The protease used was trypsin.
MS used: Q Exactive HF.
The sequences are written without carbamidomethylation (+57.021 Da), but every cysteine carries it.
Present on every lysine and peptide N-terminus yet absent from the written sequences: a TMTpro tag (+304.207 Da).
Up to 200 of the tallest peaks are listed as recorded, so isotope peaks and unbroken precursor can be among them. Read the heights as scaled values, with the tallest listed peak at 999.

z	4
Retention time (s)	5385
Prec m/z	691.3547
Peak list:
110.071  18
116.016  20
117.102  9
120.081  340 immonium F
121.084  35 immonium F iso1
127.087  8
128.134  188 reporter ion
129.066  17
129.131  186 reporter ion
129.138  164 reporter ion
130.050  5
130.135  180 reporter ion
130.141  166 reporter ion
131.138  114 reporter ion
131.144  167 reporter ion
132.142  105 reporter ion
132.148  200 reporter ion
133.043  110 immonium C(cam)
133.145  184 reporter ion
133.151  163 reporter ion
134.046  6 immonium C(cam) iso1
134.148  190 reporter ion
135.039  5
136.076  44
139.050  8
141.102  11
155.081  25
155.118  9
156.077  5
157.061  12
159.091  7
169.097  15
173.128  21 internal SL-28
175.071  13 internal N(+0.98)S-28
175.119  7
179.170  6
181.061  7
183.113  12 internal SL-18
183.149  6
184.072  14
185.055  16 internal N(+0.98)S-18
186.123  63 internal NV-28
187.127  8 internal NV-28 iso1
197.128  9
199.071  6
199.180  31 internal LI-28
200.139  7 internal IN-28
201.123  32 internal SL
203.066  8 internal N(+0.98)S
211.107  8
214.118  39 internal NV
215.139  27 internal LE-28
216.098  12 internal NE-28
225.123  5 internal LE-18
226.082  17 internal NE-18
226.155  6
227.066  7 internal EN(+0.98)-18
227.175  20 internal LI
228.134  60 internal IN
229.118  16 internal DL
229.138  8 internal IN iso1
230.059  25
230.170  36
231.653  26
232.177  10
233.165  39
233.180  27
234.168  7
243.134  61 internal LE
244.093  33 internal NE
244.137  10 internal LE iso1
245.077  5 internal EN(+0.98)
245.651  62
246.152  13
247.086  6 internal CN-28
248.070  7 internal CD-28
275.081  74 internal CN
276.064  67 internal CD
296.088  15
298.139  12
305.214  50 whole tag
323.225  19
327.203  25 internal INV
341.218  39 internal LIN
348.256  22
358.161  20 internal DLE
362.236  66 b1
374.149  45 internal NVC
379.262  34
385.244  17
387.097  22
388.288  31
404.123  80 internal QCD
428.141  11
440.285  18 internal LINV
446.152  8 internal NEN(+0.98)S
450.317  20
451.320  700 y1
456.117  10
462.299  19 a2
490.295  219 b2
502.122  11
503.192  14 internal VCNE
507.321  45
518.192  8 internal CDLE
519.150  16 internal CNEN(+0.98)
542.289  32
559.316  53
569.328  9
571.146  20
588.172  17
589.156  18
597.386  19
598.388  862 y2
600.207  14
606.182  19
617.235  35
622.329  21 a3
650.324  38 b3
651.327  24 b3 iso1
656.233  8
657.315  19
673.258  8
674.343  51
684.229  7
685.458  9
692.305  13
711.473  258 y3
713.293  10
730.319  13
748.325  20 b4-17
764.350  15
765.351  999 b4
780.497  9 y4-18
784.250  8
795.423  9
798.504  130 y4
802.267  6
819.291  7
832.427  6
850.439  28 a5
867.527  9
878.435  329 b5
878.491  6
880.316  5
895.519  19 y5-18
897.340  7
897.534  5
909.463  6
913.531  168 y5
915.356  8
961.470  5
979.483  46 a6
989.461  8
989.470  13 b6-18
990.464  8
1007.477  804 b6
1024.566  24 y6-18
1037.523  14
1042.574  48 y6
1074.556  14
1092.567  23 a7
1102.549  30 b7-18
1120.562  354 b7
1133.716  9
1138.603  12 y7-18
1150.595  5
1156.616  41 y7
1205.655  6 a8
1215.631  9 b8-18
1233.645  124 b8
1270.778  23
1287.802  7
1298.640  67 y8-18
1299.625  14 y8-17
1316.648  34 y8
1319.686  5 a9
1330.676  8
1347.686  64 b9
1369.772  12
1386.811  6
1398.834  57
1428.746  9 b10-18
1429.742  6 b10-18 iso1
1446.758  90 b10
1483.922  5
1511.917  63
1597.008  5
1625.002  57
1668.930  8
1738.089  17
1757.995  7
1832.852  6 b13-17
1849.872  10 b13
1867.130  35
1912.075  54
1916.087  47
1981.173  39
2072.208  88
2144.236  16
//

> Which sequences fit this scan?
GQCDLELINVCNEN(+0.98)SLFK
How sure: 99%
Alternatives: -